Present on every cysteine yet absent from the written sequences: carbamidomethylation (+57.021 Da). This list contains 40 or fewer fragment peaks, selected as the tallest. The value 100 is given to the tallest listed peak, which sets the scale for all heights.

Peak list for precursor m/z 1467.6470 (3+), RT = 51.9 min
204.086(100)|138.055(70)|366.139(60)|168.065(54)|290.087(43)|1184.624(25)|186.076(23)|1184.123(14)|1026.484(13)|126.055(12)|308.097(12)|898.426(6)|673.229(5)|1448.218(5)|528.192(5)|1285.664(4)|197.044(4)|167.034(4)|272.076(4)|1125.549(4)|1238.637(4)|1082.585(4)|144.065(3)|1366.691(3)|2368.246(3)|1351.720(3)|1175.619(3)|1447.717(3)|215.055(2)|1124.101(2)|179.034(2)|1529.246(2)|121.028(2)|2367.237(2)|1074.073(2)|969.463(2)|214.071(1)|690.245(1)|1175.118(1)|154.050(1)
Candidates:
  VN[+2236.7623]GTLTQVLLVGAPTHDDVSK: fairly high, 90%
Molecular formula: C178H294N32O95 | Precursor error: +0.8 ppm | Share of listed intensity explained: 90% | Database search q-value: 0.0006 | From protein: Phosphatidylinositol-glycan-specific phospholipase D (Gpld1, O70362) | Organism: Mus musculus | Measured neutral mass: 4399.919 Da | Order taken from the database: V1-V8, P14-K21
Peak assignments:
138.055 HexNAc fragment
144.065 HexNAc fragment
168.065 HexNAc-2H2O
186.076 HexNAc-H2O
204.086 HexNAc
290.087 NeuGc-H2O
308.097 NeuGc
366.139 HexHexNAc
528.192 Hex2HexNAc
898.426 y8
969.463 y9
1026.484 y10
1082.585 Y0^2
1125.549 y11
1184.123 Y1^2
1184.624 Y1^2 isotope
1238.637 y12
1285.664 Y2^2
1351.720 y13
1366.691 Y3^2
1447.717 Y4^2
1448.218 Y4^2 isotope
2367.237 Y1
2368.246 Y1 isotope

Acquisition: The sample comes from Mus musculus. Conditions of this sample: material: blood plasma. Protease for the digest: trypsin. Fragmentation used: HCD.